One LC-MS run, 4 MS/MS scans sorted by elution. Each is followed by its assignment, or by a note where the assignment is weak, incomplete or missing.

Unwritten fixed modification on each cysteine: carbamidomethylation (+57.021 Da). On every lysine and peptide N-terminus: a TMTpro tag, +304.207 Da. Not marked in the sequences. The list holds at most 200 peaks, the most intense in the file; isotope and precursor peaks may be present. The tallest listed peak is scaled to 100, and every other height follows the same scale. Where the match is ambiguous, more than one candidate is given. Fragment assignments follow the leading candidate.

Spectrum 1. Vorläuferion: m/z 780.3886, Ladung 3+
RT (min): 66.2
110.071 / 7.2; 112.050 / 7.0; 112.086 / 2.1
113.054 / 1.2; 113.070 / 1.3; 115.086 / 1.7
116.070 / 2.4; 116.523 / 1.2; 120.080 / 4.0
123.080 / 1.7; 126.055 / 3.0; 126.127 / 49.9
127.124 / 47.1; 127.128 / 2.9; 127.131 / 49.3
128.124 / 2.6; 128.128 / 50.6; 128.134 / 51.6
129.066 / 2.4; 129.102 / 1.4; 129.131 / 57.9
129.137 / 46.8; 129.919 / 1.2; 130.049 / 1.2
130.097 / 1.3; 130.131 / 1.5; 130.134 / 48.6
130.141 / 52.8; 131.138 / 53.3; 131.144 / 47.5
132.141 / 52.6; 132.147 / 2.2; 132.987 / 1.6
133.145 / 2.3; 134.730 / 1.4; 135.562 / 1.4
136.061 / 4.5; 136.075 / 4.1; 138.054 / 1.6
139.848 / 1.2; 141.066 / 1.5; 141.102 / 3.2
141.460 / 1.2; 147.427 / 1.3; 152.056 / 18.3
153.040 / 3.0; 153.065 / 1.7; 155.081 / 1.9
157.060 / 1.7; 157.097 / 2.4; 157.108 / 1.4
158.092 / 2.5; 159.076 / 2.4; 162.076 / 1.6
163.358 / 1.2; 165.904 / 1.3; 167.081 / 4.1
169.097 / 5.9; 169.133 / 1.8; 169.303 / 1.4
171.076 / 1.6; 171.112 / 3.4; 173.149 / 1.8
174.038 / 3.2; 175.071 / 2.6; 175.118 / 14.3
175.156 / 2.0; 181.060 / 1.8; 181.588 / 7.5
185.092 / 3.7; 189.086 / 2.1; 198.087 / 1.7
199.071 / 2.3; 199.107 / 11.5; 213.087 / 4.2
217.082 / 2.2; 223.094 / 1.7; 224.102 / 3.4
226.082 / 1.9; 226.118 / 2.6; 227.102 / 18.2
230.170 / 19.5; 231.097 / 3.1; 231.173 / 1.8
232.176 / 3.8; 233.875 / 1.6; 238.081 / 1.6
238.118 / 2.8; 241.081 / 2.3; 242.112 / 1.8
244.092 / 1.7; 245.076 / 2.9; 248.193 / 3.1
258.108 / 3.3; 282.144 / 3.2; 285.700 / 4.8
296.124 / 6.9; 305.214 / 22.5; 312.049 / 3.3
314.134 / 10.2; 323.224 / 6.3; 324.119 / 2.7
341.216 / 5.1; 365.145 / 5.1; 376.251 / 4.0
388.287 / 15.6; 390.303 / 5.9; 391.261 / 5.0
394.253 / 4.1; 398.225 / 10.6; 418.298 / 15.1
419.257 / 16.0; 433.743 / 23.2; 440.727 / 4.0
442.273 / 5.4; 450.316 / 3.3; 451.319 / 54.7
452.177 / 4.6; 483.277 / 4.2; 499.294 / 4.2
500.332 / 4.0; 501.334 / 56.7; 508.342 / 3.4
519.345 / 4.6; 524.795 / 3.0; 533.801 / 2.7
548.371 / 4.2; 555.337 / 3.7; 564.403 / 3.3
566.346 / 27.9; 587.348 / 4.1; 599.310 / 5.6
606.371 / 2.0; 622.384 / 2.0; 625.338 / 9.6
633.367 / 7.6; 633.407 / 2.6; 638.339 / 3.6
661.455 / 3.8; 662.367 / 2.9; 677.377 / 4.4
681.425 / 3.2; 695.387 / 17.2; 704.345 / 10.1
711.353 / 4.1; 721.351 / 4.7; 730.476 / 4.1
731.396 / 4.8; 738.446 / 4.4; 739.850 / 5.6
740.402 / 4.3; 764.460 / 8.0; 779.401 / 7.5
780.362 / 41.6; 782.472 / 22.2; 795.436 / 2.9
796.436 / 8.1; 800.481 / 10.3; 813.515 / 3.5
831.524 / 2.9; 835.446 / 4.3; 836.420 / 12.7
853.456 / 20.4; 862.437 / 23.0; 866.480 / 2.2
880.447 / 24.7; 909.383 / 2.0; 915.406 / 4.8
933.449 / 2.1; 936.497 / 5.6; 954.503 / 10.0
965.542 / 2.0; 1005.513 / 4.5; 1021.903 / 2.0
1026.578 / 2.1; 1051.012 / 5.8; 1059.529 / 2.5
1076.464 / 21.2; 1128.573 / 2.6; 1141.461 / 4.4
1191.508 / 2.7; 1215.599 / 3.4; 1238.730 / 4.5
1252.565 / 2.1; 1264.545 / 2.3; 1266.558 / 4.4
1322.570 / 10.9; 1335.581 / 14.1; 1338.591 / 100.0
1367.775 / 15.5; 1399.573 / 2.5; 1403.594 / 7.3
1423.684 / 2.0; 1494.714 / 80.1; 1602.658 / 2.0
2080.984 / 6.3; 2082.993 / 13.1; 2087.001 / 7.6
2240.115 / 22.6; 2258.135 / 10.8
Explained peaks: {"126.127": "reporter", "127.124": "reporter", "127.128": "reporter", "127.131": "reporter", "128.124": "reporter", "128.128": "reporter", "128.134": "reporter", "129.131": "reporter", "129.137": "reporter", "130.131": "reporter", "130.134": "reporter", "130.141": "reporter", "131.138": "reporter", "131.144": "reporter", "132.141": "reporter", "132.147": "reporter", "133.145": "reporter", "296.124": "internal PES-H2O", "305.214": "intact tag", "314.134": "internal PES", "390.303": "a1", "418.298": "b1", "451.319": "y1", "501.334": "b2-H3PO4", "566.346": "y2", "599.310": "b2", "677.377": "y3-H2O", "695.387": "y3", "721.351": "y11 2+", "796.436": "y4", "800.481": "b5-H3PO4", "835.446": "y5-H2O", "853.456": "y5", "880.447": "b5-H2O", "936.497": "y6-H2O", "954.503": "y6", "1026.578": "b7-H3PO4", "1128.573": "y8", "1215.599": "y9", "1423.684": "y11-H2O"}
Candidate: LT[Phospho]PTTPESSSTGTEDK (favoured); else LTPTT[Phospho]PESSSTGTEDK (outside chance); else LTPT[Phospho]TPESSSTGTEDK (outside chance)
Too few site-determining ions to place the modification firmly.

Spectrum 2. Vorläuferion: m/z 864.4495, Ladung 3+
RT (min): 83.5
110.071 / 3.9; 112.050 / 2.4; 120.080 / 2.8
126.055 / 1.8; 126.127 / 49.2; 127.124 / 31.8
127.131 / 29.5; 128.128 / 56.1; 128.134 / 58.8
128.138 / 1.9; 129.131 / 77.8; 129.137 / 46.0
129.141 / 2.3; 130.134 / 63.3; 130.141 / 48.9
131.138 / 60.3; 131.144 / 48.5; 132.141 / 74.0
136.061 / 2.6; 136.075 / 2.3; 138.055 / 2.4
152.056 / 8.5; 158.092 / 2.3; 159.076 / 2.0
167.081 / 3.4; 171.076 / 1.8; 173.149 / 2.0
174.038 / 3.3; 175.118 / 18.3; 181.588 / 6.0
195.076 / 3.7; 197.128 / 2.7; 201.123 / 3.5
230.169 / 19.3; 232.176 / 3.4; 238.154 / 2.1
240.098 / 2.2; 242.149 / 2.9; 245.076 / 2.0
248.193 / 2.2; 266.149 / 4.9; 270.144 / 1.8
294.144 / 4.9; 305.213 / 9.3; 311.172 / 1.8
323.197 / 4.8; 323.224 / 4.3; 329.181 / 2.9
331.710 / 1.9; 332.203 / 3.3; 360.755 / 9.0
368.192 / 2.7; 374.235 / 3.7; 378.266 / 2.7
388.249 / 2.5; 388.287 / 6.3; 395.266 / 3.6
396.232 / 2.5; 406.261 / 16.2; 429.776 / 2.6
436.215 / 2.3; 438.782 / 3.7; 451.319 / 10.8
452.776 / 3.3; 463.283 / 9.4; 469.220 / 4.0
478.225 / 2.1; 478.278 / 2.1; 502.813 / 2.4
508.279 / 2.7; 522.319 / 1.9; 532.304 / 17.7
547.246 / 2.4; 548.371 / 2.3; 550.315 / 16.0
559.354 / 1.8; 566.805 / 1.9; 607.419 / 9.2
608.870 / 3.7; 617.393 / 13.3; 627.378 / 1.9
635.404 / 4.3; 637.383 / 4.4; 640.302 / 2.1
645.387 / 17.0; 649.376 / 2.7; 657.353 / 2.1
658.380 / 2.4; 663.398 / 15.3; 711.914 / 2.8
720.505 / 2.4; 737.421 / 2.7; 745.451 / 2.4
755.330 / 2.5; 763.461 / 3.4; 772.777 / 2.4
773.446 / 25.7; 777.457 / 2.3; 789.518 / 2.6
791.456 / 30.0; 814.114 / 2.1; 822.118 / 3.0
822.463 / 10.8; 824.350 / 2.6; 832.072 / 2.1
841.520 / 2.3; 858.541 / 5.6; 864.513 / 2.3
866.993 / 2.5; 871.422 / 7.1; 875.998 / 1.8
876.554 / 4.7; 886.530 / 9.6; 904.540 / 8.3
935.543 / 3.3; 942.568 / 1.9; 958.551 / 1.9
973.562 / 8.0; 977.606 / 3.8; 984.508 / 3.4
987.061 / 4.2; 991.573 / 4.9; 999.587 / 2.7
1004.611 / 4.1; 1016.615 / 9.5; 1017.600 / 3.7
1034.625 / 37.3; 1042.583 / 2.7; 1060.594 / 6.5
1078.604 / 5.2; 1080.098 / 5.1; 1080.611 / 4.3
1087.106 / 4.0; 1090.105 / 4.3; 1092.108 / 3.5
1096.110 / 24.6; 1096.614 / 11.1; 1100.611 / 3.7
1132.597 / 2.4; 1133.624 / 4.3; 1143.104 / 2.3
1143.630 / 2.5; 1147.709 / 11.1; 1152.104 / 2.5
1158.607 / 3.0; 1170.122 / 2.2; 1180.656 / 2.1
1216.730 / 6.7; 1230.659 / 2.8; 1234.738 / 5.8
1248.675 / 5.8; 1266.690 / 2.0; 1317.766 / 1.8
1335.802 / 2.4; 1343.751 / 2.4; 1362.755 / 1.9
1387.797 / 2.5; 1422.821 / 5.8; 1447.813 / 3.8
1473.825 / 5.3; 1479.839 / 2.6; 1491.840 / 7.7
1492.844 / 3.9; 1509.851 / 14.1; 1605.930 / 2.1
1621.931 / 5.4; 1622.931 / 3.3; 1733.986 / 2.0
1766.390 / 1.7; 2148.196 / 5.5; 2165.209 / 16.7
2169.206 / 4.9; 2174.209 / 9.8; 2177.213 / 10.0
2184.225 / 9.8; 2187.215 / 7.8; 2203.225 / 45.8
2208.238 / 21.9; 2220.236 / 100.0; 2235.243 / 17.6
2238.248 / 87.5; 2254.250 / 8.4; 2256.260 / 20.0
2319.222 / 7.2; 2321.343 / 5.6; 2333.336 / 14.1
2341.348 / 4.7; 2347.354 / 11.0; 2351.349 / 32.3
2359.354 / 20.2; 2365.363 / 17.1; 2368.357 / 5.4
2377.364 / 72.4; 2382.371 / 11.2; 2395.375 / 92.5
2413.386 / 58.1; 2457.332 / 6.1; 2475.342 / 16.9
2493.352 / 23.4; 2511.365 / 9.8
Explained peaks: {"126.127": "reporter", "127.124": "reporter", "127.131": "reporter", "128.128": "reporter", "128.134": "reporter", "128.138": "reporter", "129.131": "reporter", "129.137": "reporter", "129.141": "reporter", "130.134": "reporter", "130.141": "reporter", "131.138": "reporter", "131.144": "reporter", "132.141": "reporter", "158.092": "y1-NH3", "175.118": "y1", "305.213": "intact tag", "311.172": "internal SLQ-H2O", "329.181": "internal SLQ", "360.755": "y3 2+", "378.266": "a1", "395.266": "y4-H3PO4 2+", "406.261": "b1", "438.782": "y5-H3PO4 2+", "463.283": "b2", "522.319": "a3", "532.304": "b3-H2O", "550.315": "b3", "566.805": "y7 2+", "607.419": "y2", "635.404": "a4", "645.387": "b4-H2O", "663.398": "b4", "720.505": "y3", "763.461": "a5", "773.446": "b5-H2O", "789.518": "y4-H3PO4", "791.456": "b5", "876.554": "y5-H3PO4", "886.530": "b6-H2O", "904.540": "b6", "973.562": "b7-H2O", "977.606": "y6-H3PO4", "991.573": "b7", "1034.625": "y7-H3PO4", "1060.594": "b8-H2O", "1078.604": "b8", "1132.597": "y7", "1147.709": "y8-H3PO4", "1234.738": "y9-H3PO4", "1248.675": "b10-H3PO4", "2319.222": "b17-H3PO4"}
Candidate: TGSLQLSST[Phospho]SIGTSS[Phospho]LKR (uncertain); else TGSLQLS[Phospho]STSIGTSS[Phospho]LKR (outside chance); else TGSLQLSS[Phospho]TSIGTSS[Phospho]LKR (outside chance); else TGSLQLSSTS[Phospho]IGTSS[Phospho]LKR (outside chance)
Too few site-determining ions to place the modification firmly.

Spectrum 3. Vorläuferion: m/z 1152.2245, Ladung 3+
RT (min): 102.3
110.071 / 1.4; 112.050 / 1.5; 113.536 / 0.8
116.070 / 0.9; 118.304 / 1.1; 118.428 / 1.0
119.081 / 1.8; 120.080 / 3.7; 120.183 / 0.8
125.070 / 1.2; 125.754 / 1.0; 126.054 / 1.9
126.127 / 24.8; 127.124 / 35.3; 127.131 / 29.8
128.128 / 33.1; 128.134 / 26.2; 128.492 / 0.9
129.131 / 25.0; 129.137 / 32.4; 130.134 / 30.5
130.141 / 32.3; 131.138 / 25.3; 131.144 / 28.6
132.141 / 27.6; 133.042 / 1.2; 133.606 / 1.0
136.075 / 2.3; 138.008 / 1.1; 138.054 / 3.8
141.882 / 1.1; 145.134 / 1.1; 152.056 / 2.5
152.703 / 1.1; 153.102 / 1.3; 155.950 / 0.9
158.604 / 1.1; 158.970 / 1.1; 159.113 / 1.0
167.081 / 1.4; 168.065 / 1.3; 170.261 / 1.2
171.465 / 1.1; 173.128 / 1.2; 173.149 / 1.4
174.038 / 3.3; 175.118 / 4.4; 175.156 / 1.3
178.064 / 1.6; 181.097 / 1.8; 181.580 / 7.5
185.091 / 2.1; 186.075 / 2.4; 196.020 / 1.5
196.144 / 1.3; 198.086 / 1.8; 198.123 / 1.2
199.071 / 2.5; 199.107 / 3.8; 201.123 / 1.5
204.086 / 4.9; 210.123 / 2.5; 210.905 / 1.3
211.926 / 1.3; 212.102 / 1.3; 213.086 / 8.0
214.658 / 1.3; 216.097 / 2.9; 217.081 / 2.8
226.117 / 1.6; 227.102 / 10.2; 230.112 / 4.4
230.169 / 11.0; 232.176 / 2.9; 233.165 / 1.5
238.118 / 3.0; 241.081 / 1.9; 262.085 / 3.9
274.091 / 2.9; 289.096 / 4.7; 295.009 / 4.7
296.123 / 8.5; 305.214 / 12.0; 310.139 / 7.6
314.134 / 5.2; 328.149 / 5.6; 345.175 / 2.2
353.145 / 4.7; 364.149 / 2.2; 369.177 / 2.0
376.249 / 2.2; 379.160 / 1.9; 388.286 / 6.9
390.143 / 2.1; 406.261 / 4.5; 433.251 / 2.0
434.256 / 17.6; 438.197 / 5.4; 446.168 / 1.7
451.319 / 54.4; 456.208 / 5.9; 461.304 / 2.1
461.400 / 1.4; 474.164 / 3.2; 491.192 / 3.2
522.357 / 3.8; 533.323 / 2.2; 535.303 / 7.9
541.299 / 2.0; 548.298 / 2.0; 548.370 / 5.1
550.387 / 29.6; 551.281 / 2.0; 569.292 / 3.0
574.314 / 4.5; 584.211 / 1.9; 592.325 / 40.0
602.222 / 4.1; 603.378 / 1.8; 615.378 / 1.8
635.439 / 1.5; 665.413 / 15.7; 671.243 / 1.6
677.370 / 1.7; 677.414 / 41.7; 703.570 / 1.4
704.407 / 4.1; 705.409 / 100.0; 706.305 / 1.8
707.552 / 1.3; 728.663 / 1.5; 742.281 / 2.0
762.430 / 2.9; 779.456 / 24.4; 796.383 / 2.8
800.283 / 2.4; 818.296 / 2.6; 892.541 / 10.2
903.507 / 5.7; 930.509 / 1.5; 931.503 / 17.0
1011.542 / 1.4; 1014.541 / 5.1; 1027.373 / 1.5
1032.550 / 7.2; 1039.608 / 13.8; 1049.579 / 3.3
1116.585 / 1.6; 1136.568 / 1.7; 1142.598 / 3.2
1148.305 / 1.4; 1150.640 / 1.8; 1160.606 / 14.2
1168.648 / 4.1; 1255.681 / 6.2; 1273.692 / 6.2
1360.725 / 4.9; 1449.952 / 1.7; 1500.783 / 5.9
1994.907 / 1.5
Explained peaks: {"120.080": "immonium F", "126.127": "reporter", "127.124": "reporter", "127.131": "reporter", "128.128": "reporter", "128.134": "reporter", "129.131": "reporter", "129.137": "reporter", "130.134": "reporter", "130.141": "reporter", "131.138": "reporter", "131.144": "reporter", "132.141": "reporter", "133.042": "immonium C(cam)", "173.128": "internal LS-CO", "185.091": "internal PD-CO", "198.086": "internal QS-H2O", "199.071": "internal DT-H2O", "199.107": "internal PE-CO", "201.123": "internal LS", "212.102": "internal TQ-H2O", "213.086": "internal PD", "216.097": "internal QS", "217.081": "internal DT", "227.102": "internal PE", "230.112": "internal TQ", "262.085": "internal TC", "289.096": "internal CQ", "296.123": "internal PDT-H2O", "305.214": "intact tag", "310.139": "internal PET-H2O", "314.134": "internal PDT", "328.149": "internal PET", "364.149": "internal SEF", "390.143": "internal TCQ", "406.261": "a1", "434.256": "b1", "451.319": "y1", "456.208": "internal PETQ", "474.164": "internal PDTC", "535.303": "b2", "550.387": "y2", "569.292": "internal PETQL", "574.314": "b3-H2O", "592.325": "b3", "602.222": "internal PDTCQ", "665.413": "y3", "677.414": "a4", "705.409": "b4", "762.430": "y4-NH3", "779.456": "y4", "892.541": "y5", "903.507": "a6", "931.503": "b6", "1014.541": "b7-H2O", "1032.550": "b7", "1039.608": "y6", "1142.598": "b8-H2O", "1160.606": "b8", "1168.648": "y7", "1255.681": "y8", "1273.692": "b9", "1360.725": "b10", "1500.783": "b12-H3PO4"}
Candidate: ETGLPETQLSGT[Phospho]PDTCQSEFLNDVK (favoured); else ETGLPETQLSGTPDT[Phospho]CQSEFLNDVK (outside chance)
Too few site-determining ions to place the modification firmly.

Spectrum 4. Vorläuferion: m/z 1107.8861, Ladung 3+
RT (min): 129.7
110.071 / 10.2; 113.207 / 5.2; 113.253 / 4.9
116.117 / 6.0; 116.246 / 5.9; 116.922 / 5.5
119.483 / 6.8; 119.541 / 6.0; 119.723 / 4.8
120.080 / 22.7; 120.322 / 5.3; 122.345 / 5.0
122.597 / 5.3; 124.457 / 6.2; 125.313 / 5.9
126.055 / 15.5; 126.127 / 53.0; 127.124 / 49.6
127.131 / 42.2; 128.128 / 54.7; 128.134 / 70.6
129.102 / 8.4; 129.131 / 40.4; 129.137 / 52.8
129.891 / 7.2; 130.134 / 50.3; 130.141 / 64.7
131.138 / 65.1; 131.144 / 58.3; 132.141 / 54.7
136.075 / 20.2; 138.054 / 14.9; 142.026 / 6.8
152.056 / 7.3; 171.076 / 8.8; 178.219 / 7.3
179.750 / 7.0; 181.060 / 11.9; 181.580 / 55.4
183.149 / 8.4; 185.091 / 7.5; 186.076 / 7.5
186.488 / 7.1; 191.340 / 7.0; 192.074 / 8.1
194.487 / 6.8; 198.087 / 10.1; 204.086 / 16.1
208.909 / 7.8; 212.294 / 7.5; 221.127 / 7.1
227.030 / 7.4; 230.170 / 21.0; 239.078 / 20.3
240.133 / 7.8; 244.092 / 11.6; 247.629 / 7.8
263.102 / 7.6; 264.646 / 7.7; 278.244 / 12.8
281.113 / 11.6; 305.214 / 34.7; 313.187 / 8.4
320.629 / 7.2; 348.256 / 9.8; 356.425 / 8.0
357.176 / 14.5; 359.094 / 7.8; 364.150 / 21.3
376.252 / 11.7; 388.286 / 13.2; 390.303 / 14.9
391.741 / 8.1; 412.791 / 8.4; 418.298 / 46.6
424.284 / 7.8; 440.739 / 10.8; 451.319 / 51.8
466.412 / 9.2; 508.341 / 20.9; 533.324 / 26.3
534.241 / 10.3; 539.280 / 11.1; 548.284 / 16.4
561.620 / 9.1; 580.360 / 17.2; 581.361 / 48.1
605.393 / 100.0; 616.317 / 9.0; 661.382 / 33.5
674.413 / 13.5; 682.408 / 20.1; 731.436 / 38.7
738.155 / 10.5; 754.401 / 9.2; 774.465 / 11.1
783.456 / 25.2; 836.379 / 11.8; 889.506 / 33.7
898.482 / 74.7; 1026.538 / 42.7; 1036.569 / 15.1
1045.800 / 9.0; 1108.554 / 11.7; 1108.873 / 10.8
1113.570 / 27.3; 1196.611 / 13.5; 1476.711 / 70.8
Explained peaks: {"120.080": "immonium F", "126.127": "reporter", "127.124": "reporter", "127.131": "reporter", "128.128": "reporter", "128.134": "reporter", "129.131": "reporter", "129.137": "reporter", "130.134": "reporter", "130.141": "reporter", "131.138": "reporter", "131.144": "reporter", "132.141": "reporter", "136.075": "immonium Y", "244.092": "internal DQ", "263.102": "internal FD", "305.214": "intact tag", "357.176": "internal LQD", "364.150": "internal TFD", "390.303": "a1", "418.298": "b1", "451.319": "y1", "508.341": "y2", "581.361": "b2", "605.393": "y3", "674.413": "y4-H3PO4", "682.408": "b3", "731.436": "y5-H3PO4", "783.456": "b4", "889.506": "y7-H3PO4", "898.482": "b5", "1026.538": "b6", "1036.569": "y8-H3PO4", "1113.570": "b7", "1196.611": "b8-H2O", "1476.711": "b10"}
Candidate: LYTTDQSTFDILQDLEFSAGS[Phospho]PGK (secure)

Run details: The sample material stems from Mus musculus. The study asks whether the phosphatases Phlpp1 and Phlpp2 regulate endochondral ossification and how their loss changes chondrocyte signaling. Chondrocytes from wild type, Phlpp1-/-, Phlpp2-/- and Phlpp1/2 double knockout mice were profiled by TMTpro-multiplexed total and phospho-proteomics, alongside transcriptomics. Experimental condition: material: chondrocytes; extract: phosphopeptide enriched (Fe-NTA); fraction: 01. Digest: trypsin. Instrument | Orbitrap Fusion Lumos.